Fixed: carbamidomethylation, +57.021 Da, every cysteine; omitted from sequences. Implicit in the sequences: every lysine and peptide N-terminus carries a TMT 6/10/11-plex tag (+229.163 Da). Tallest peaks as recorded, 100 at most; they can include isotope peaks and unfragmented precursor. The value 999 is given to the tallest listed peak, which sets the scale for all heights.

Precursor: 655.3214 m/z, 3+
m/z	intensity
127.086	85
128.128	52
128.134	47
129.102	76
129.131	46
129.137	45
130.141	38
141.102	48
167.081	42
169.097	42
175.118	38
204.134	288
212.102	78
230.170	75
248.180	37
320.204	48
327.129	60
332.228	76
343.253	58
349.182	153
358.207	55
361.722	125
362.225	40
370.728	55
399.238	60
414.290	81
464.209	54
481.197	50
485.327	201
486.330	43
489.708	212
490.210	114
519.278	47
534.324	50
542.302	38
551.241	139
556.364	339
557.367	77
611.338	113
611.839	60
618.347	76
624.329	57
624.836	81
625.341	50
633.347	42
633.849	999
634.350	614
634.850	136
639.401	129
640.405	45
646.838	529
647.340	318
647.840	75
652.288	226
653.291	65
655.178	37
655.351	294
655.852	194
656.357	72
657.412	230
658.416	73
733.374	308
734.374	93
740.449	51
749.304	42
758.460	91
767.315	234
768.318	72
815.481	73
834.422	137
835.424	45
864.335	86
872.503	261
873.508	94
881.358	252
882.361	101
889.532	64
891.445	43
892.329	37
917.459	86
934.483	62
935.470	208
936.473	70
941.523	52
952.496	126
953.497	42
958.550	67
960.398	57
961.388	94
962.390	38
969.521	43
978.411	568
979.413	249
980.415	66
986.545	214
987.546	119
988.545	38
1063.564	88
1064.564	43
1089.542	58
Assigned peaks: y1 at 175.12, y3 at 349.18, y4 at 464.21, y5 at 551.24, y6 at 652.29, y7 at 767.32, y8 at 881.36, y9 at 978.41, y9++ at 489.71, b1 at 343.25, b2 at 414.29, b3 at 485.33, b4 at 556.36, b5 at 657.41, b6 at 758.46, b7 at 815.48, b8 at 872.50, b9 at 986.55, y7-H2O at 749.30, y8-NH3 at 864.34, y9-H2O at 960.40, y9-NH3 at 961.39, y9-NH3++ at 481.20, b5-H2O at 639.40, b6-H2O at 740.45, b9-NH3 at 969.52, a9 at 958.55, internal NP at 212.10, internal PND at 327.13, tag ion at 230.17, reporter ion at 128.13, reporter ion at 128.13, reporter ion at 129.13, reporter ion at 129.14, reporter ion at 130.14, b3 isotope at 486.33, y9++ isotope at 490.21, b4 isotope at 557.37, b5-H2O isotope at 640.41, y6 isotope at 653.29, b5 isotope at 658.42, y7 isotope at 768.32, b8 isotope at 873.51, y8 isotope at 882.36, y9-NH3 isotope at 962.39, y9 isotope at 979.41, y9 2nd isotope at 980.42, b9 isotope at 987.55, b9 2nd isotope at 988.55
Interpretation: IAAATTGGNPNDTSN[Deamidated]SSR
Chance of being right: 99%
Not ruled out: -
Modifications: deamidation on N15
Elemental formula: C75[13C]4H131N24[15N]O33
Error: -1.1 ppm
Neutral mass: 1962.942 Da
Order not shown by the fragments: none

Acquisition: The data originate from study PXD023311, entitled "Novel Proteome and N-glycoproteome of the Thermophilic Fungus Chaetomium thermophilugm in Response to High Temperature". Taxon: Thermochaetoides thermophila. Recorded for this sample: strain: CGMCC 3.17990; material: mycelium; medium: CCM medium; time: 3 days growth; temperature: 30, 50 and 55 °C mixed in one TMT set; fraction: 9. Enzymatic digestion was performed using trypsin. Peptides were fragmented with HCD and the spectra were recorded on Q Exactive Plus.